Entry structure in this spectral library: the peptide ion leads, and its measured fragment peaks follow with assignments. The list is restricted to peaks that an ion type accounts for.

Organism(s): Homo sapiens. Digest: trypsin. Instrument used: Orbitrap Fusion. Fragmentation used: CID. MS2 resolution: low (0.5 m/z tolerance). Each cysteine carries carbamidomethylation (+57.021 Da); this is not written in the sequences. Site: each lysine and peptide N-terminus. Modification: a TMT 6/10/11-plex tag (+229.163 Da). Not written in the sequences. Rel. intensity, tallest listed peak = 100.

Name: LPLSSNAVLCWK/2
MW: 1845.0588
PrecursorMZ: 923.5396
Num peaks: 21
315.17 5 a1+
343.17 27 b1+
553.40 5 b3+
562.40 9 y2+
722.41 16 y3+
752.50 11 y11++
835.56 25 y4+
841.67 5 b6+
912.52 12 b7+
934.56 10 y5+
1005.77 7 y6+
1011.78 9 b8+
1119.65 8 y7+
1124.84 6 b9+
1206.64 16 y8+
1284.94 6 b10+
1293.79 14 y9+
1406.86 4 y10+
1470.94 7 b11+
1503.89 100 y11+
1504.97 15 y11+ M+1
Confidence in the match: 99%

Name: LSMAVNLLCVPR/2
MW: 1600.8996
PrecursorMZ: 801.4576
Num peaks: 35
255.13 4 y2-NH3+
272.13 8 y2+
315.22 11 a1+
343.22 25 b1+
371.22 4 y3+
402.30 4 a2+
412.27 4 b2-H2O+
430.31 22 b2+
531.25 16 y4+
533.38 5 a3+
543.25 5 b3-H2O+
561.27 24 b3+
632.36 38 b4+
644.33 14 y5+
703.40 4 a5+
731.50 27 b5+
757.48 10 y6+
792.77 56 p-H2O++
827.57 4 b6-H2O+
845.48 31 b6+
846.30 3 b6+ M+1
871.53 32 y7+
958.61 24 b7+
959.53 3 b7+ M+1
970.61 32 y8+
971.62 4 y8+ M+1
1041.67 42 y9+
1042.61 3 y9+ M+1
1071.71 24 b8+
1072.55 4 b8+ M+1
1172.70 29 y10+
1231.75 25 b9+
1259.76 100 y11+
1260.72 11 y11+ M+1
1330.85 19 b10+
Confidence in the match: 99%

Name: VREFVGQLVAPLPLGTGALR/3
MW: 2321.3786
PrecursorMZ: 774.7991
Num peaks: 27
392.75 8 y8++
497.88 3 y10++
523.34 8 b7++
533.29 3 y11++
580.05 27 b8++
629.61 44 b9++
665.15 100 b10++
713.66 3 b11++
743.39 3 b4-H2O+
761.42 2 b4+
784.52 17 y8+
785.54 8 y8+ M+1
875.28 3 b14++
994.68 39 y10+
995.67 24 y10+ M+1
1045.71 2 b7+
1046.64 2 b7+ M+1
1065.71 15 y11+
1066.71 10 y11+ M+1
1074.93 3 b19++
1158.73 2 b8+
1164.71 5 y12+
1165.74 3 y12+ M+1
1257.92 4 b9+
1258.75 2 b9+ M+1
1328.84 5 b10+
1329.87 5 b10+ M+1
Confidence in the match: 99%